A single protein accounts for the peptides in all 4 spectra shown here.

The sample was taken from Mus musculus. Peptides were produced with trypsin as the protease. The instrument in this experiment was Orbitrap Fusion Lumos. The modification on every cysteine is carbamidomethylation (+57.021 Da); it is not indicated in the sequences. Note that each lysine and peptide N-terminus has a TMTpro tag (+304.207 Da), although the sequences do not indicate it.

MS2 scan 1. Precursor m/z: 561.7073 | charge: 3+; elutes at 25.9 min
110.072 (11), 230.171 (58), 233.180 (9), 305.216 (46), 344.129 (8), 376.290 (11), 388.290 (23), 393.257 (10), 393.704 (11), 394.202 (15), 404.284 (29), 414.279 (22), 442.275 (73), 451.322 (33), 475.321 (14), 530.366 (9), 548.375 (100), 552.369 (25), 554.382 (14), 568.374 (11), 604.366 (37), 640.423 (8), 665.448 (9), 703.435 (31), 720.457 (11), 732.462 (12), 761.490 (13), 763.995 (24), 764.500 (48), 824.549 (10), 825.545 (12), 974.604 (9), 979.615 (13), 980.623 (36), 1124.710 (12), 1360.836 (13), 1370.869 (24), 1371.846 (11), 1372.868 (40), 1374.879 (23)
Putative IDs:
#1 VAEVKPK (near certain, 99%)
Assigned peaks:
tag ion 305.216
a1 376.290
b1 404.284
y1 451.322
b2 475.321
y2-H2O 530.366
y2 548.375
b5 2+ 568.374
b3 604.366
y6 2+ 640.423
b4 703.435
internal AEVK 732.462

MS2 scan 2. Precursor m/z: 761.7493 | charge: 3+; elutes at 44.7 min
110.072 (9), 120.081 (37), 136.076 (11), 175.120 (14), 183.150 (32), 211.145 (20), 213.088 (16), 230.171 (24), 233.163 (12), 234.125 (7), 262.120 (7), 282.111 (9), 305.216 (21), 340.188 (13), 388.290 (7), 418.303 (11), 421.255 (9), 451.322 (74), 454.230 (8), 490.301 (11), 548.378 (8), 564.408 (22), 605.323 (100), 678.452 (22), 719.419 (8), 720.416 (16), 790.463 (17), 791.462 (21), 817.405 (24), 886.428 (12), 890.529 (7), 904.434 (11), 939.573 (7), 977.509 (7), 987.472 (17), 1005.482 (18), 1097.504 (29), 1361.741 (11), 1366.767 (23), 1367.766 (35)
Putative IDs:
#1 GQDPDSTPLENFNIK (very likely, 90%)
Assigned peaks:
F immonium 120.081
internal PL-CO 183.150
internal PL 211.145
internal DP 213.088
internal NF-CO 234.125
internal NF 262.120
tag ion 305.216
internal PLE 340.188
y1 451.322
internal PLEN 454.230
b2 490.301
y2 564.408
b3 605.323
y3 678.452
b5 817.405
b6-H2O 886.428
b6 904.434
y5 939.573
b7-H2O 987.472
b7 1005.482

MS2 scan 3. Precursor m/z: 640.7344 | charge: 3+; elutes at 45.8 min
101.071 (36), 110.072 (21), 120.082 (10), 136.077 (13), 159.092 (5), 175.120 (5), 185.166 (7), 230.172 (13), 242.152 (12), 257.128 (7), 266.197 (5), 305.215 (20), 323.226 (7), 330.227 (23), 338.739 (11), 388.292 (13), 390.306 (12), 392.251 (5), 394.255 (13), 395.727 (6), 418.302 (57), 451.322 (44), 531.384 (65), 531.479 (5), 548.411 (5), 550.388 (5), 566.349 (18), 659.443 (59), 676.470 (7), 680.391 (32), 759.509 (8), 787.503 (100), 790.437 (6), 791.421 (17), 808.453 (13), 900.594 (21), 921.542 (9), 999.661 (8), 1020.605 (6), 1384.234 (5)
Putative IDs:
#1 IIQQIVIQNDK (near certain, 99%)
Assigned peaks:
Q immonium 101.071
internal IQ 242.152
internal QQ 257.128
tag ion 305.215
a1 390.306
y4-H2O 2+ 395.727
b1 418.302
y1 451.322
b2 531.384
y2 566.349
b3 659.443
y3 680.391
a4 759.509
b4 787.503
y4-H2O 790.437
y4-NH3 791.421
y4 808.453
b5 900.594
y5 921.542
b6 999.661
y6 1020.605

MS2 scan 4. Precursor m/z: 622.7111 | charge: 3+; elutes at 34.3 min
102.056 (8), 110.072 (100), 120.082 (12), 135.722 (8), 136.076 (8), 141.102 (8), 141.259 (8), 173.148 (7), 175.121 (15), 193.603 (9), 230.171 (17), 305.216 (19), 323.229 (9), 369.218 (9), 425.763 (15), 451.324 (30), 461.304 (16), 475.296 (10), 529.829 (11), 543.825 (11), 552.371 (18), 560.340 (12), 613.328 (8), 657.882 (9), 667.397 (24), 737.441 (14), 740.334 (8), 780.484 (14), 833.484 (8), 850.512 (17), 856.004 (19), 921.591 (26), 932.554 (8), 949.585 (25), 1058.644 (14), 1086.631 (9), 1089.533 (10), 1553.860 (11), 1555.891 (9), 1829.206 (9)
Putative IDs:
#1 RFELVHIDTK (near certain, 99%)
Assigned peaks:
E immonium 102.056
H immonium 110.072
F immonium 120.082
tag ion 305.216
b3 2+ 369.218
b4 2+ 425.763
y1 451.324
b5 2+ 475.296
b6 2+ 543.825
y2 552.371
b8 2+ 657.882
y3 667.397
b3 737.441
y4 780.484
b4-NH3 833.484
b4 850.512
a5 921.591
b5-NH3 932.554
b5 949.585
a6 1058.644
b6 1086.631

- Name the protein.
  Disheveled-associated activator of morphogenesis 1 (Daam1, Q8BPM0).

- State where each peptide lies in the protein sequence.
  RFELVHIDTK (349-358), IIQQIVIQNDK (408-418), GQDPDSTPLENFNIK (419-433), VAEVKPK (786-792).

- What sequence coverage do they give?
  The peptides cover 43 of the 1077 residues, i.e. 4%.